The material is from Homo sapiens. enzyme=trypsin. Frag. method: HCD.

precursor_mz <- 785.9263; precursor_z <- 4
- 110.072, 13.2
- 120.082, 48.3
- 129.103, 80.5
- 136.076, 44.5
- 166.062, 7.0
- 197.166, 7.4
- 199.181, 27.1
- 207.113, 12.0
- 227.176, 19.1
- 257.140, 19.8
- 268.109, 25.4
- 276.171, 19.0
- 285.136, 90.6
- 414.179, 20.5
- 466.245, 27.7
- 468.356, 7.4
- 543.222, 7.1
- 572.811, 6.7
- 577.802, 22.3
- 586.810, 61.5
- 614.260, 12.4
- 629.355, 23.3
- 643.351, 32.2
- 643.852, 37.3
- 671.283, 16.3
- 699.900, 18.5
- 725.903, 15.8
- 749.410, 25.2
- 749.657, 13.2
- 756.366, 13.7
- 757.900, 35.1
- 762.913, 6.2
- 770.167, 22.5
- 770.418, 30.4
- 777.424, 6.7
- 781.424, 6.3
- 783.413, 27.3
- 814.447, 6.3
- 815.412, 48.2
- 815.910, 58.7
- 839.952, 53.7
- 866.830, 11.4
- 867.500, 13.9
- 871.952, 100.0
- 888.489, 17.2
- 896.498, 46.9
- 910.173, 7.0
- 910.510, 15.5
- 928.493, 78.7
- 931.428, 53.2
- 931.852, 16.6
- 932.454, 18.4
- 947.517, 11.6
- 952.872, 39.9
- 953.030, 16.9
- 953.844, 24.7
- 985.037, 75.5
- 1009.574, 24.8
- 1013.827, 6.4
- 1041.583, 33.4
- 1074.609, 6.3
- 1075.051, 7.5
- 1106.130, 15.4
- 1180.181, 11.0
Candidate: FHEEAGIFKLLIIDSIM[+15.9949]ALFRVDFSGR
Probability correct: 99%
Formula: C146H226N36O39S; Monoisotopic mass: 3139.6529 Da; Precursor mass error: +7.4 ppm; Matched intensity: 67%; Backbone bonds with an ion: 13 of 26; From protein: Meiotic recombination protein DMC1/LIM15 homolog (DMC1, Q14565); Organism: Homo sapiens; Observed mass: 3139.676 Da
Assignments: 110.072 -> imm H, 120.082 -> imm F, 199.181 -> int(LL-CO), 227.176 -> int(LL), 257.140 -> a2, 276.171 -> int(FK), 285.136 -> b2, 414.179 -> b3, 466.245 -> y4, 468.356 -> int(KLLI), 543.222 -> b4, 577.802 -> b10-H2O(2+), 586.810 -> b10(2+), 614.260 -> b5, 643.351 -> b11(2+), 643.852 -> b11(2+) isotope, 671.283 -> b6, 699.900 -> b12(2+), 757.900 -> y13(2+), 781.424 -> precursor-H2O(4+), 783.413 -> y14-CH4SO(2+), 815.412 -> y14(2+), 815.910 -> y14(2+) isotope, 839.952 -> y15-CH4SO(2+), 866.830 -> y23(3+), 871.952 -> y15(2+), 896.498 -> y16-CH4SO(2+), 928.493 -> y16(2+), 931.428 -> b8, 985.037 -> y17(2+), 1009.574 -> y18-CH4SO(2+), 1041.583 -> y18(2+)